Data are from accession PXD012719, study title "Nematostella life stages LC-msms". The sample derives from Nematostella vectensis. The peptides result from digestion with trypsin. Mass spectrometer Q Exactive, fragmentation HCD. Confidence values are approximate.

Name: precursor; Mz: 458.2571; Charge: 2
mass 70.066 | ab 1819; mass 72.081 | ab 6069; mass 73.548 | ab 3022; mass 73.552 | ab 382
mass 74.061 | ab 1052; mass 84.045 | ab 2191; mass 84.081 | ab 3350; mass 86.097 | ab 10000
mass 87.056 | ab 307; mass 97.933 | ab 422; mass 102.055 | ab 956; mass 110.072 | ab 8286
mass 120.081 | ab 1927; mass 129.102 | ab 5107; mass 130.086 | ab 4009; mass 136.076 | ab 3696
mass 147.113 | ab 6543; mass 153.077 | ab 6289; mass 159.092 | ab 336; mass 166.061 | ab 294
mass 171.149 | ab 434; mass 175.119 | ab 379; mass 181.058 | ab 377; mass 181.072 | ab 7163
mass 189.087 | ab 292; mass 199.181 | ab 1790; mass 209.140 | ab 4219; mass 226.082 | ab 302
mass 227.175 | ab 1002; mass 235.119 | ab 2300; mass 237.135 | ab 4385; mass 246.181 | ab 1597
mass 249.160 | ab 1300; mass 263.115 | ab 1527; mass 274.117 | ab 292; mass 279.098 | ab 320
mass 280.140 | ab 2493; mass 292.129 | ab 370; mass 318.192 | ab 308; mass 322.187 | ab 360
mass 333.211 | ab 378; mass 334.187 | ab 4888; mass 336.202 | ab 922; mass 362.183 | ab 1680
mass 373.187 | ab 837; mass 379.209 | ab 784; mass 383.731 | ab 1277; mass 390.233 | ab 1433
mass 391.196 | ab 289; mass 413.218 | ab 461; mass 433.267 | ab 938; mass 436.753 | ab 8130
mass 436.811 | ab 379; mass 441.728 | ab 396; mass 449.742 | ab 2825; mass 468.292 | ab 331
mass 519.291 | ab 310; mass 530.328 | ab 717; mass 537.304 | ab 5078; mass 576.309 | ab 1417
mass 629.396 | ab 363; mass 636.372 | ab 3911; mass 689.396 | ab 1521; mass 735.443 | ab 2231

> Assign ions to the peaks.
72.081  V immonium
84.081  K-NH3 immonium
110.072  H immonium
120.081  F immonium
129.102  y1-H2O
130.086  y1-NH3
147.113  y1
153.077  a1
181.072  b1
246.181  y2
274.117  int(FGS-H2O)
280.140  b2
292.129  int(FGS)
333.211  y3
379.209  b3
390.233  y4
391.196  int(VFGS)
449.742  p-NH3++
519.291  y5-H2O
537.304  y5
636.372  y6
735.443  y7

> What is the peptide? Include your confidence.
1. [Carbamyl]-HVVFGSVK (prob. 90%)

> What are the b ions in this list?
b1, b2 and b3.

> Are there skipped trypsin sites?
None were missed.

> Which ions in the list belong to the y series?
y1, y2, y3, y4, y5, y6 and y7.

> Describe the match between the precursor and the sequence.
The error is +2.5 ppm, given a calculated m/z of 458.2560.